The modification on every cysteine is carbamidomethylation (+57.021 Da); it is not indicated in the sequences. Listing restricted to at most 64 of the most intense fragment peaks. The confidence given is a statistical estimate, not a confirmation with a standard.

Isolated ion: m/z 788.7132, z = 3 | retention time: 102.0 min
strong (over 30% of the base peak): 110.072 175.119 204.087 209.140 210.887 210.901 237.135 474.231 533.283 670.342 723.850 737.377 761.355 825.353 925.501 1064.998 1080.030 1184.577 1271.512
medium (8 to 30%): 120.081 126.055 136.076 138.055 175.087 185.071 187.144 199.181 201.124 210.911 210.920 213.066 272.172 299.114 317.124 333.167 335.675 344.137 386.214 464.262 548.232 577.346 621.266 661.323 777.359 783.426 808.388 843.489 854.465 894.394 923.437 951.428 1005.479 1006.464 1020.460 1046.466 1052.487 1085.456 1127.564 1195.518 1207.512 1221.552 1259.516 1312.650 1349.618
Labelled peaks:
mz,ion
175.12,y1
272.17,y2
386.21,y3
533.28,y4
670.34,y5
335.68,y5 2+
783.43,y6
854.47,y7
925.50,y8
1127.56,y10
1184.58,y11
1312.65,y12
894.39,y16 2+
237.14,b2
464.26,b4
577.35,b5
737.38,b6
923.44,b8
1052.49,b9
333.17,b3-H2O
209.14,a2
110.07,imm(H)
120.08,imm(F)
Leading candidate: HVNLLCGEEQGSDAALHFNPR, very strong
Formula: C100H154N32O33S
Backbone bonds with an ion: 16 of 20
From protein: Galectin-7 (LGALS7, P47929)
Measured neutral mass: 2363.118 Da
Stretches of unproven order: H1-V2, N3-L4, G7-E8, S12-D13

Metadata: Taxon: Homo sapiens. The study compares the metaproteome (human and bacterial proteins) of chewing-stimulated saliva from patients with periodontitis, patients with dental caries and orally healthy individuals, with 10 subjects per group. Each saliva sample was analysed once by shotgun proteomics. Recorded for this sample: material: stimulated saliva; extract: LysC and trypsin digest; method: nano-LC C18 reversed phase, Q Exactive HF, top12 DDA HCD. Fragmentation by HCD.